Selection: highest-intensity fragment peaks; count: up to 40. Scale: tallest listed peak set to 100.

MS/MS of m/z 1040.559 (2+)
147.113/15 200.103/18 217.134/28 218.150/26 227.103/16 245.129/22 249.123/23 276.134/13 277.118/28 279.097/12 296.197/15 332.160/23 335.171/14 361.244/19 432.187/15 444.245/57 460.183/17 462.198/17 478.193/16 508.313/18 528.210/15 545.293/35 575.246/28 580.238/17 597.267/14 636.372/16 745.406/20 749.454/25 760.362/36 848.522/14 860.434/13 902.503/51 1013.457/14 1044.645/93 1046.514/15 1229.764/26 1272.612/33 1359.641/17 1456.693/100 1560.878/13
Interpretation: FEPFSNEGKPVVIQFTIK
Confidence: high, 99%
Explained intensity: 42%
Bonds covered: 9 of 17
Neutral mass: 2079.103 Da
Order not fixed by the main ion series: F1-E2, P3-E7, G8-K9, P10-V11, T16-I17
Matched peaks:
ion	m/z
y1	147.113
a2	249.123
b2	277.118
int PVV	296.197
int PFS	332.160
y3	361.244
int FSNE	478.193
y4	508.313
int PFSNE	575.246
y5	636.372
y6	749.454
y7	848.522
b15 2+	860.434
y16 2+	902.503
y9	1044.645
y11	1229.764

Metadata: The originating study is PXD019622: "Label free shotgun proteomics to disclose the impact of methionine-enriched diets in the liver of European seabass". Sample species: Dicentrarchus labrax. Experimental condition: material: liver; time: 85 days of feeding. The peptides come from proteins digested with trypsin. MS used: Q Exactive.